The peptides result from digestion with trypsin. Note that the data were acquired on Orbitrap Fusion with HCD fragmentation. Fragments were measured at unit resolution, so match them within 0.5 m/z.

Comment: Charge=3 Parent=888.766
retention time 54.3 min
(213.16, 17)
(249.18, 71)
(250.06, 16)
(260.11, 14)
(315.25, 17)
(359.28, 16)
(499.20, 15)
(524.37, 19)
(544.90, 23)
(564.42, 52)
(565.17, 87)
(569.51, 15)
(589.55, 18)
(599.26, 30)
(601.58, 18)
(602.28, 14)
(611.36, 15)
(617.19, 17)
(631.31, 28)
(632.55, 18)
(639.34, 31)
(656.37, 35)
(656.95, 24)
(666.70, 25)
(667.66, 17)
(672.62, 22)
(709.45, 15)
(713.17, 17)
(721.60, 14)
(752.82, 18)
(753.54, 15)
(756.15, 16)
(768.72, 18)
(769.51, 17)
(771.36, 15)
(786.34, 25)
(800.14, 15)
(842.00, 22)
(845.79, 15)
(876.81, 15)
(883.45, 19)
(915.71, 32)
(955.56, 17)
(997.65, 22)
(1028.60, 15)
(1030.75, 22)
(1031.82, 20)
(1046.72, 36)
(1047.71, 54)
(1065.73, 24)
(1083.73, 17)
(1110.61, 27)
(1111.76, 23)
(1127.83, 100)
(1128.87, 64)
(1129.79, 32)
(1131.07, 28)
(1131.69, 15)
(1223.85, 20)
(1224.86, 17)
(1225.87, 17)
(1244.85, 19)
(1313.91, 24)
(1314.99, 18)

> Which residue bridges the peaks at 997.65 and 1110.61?
Observed 112.96, residue mass 113.08, matched to leucine or isoleucine (L/I).

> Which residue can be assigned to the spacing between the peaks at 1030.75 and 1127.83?
Peak-to-peak difference 97.08; matches proline (P), residue mass 97.05.

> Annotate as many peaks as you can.
1127.83	y10+
249.18	a2+
1128.87	y10+ isotope
564.42	y10++
915.71	y8+
1110.61	b9+
1313.91	y12+
1111.76	b9+ isotope
997.65	b8+
672.62	y6+
1030.75	y9+
1223.85	b10+
601.58	y5+
768.72	y7-H2O+
1314.99	y12+ isotope
1224.86	b10+ isotope
359.28	y3+
721.60	y13++

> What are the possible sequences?
* IYEGM(+15.99)YHSLIQGEPDENAEIVLK [99%]

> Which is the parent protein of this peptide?
Caffeoylshikimate esterase (CSE, Q9C942), residues 292 to 314; it is shared, with other genes numbering 2.

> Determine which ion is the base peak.
m/z: 1127.83 | Ion: y10+ | Description: the last 10 residues (PDENAEIVLK), charge 1+

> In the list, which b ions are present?
b8, b9 and b10.